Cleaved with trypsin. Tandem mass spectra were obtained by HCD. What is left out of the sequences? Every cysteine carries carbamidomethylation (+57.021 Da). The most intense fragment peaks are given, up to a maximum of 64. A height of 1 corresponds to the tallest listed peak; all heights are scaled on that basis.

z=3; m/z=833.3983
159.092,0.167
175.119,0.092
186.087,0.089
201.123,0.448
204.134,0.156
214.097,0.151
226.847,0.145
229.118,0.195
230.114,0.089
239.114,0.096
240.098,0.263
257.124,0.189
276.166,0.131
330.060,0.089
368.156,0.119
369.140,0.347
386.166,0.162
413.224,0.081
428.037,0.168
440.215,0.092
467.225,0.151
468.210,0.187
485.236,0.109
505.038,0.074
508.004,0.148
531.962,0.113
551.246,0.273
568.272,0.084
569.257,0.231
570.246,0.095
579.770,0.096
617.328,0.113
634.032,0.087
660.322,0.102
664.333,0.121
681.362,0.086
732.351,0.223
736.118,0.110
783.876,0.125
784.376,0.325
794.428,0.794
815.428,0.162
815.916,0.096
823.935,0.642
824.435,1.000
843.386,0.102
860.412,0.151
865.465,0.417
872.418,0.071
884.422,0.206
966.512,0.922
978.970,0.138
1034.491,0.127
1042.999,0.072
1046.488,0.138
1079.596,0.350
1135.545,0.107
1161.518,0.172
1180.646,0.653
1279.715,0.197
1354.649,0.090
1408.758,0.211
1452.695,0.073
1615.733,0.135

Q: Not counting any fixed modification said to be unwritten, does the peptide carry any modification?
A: None.

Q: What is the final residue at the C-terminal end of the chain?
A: Lysine, i.e. K.

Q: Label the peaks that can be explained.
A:
| m/z | ion |
|---|---|
| 159.092 | immonium W |
| 201.123 | a2 |
| 204.134 | y2 |
| 229.118 | b2 |
| 617.328 | y6 |
| 732.351 | y7 |
| 843.386 | y8-NH3 |
| 860.412 | y8 |
| 865.465 | b9-H2O |
| 872.418 | y15²⁺ |
| 978.970 | y18²⁺ |
| 1034.491 | y19-NH3²⁺ |
| 1042.999 | y19²⁺ |
| 1046.488 | y9 |
| 1135.545 | y21²⁺ |
| 1161.518 | y10 |
| 1452.695 | b14 |
| 1615.733 | y14 |

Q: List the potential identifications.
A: DLGQQGGVKPEEVDWQDNGLEGK
Match probability: 0.99

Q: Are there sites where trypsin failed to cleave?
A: No, none.

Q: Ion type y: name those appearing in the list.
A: y2, y6, y7, y8, y9, y10, y14, y15, y18, y19 and y21.